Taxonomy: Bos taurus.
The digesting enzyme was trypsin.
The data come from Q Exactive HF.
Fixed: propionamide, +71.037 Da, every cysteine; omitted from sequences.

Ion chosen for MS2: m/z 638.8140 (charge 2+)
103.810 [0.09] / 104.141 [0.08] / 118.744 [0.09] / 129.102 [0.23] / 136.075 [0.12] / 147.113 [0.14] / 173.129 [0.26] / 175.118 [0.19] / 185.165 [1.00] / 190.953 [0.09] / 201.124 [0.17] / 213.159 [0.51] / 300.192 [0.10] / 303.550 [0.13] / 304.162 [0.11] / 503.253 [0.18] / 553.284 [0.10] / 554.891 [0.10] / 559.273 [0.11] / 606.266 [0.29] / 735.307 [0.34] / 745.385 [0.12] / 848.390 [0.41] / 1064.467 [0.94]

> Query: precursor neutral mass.
A neutral mass of 1275.613 Da follows from (m/z − 1.00728) × 2.

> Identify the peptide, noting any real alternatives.
  VLSELECQER (prob. 0.99)

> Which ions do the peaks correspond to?
185.165: a2, 1064.467: y8, 213.159: b2, 848.390: y6, 735.307: y5, 606.266: y4, 173.129: int LS-CO, 175.118: y1, 201.124: int LS, 304.162: y2, 300.192: b3

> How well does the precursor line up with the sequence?
Taking 638.8137 as the calculated m/z, the error equals +0.4 ppm.

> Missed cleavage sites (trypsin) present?
No, none.

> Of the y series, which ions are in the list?
y1, y2, y4, y5, y6 and y8.

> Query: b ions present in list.
b2 and b3.